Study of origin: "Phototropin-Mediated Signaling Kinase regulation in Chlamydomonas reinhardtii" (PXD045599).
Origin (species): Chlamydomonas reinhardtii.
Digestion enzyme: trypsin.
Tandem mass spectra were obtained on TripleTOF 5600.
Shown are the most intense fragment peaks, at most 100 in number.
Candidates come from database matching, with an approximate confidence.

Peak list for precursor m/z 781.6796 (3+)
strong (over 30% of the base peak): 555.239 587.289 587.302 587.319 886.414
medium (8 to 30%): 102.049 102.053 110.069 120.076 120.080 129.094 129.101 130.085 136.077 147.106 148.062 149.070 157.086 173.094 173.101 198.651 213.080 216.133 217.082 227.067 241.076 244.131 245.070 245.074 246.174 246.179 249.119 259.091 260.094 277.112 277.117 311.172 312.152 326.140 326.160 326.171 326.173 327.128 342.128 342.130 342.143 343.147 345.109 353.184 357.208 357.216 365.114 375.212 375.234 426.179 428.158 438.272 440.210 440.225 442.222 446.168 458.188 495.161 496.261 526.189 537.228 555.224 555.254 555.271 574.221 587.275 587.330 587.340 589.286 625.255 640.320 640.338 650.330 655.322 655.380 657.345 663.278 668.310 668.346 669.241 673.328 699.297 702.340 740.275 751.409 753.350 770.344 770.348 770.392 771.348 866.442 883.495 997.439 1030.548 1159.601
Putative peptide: SKPLDNDIFEAEDS[Phospho]DPDEVK [good, 90%]
Chemical formula: C96H148N23O43P
Monoisotopic mass: 2341.9839 Da
Mass error: +14.1 ppm
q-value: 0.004
Protein match: Uncharacterized protein (CHLRE_11g478950v5, A0A2K3D8I9)
Location: 47-66
Organism: Chlamydomonas reinhardtii
Observed mass: 2342.017 Da
Matched peaks:
246.179: y2
587.302: y5
702.340: y6
216.133: b2
770.348: b7
442.222: b8++
129.101: y1-H2O
130.085: y1-NH3
357.216: y3-H2O
343.147: y6-NH3++
771.348: y7-H3PO4
753.350: b7-NH3
866.442: b8-NH3
102.053: immonium E
120.080: immonium F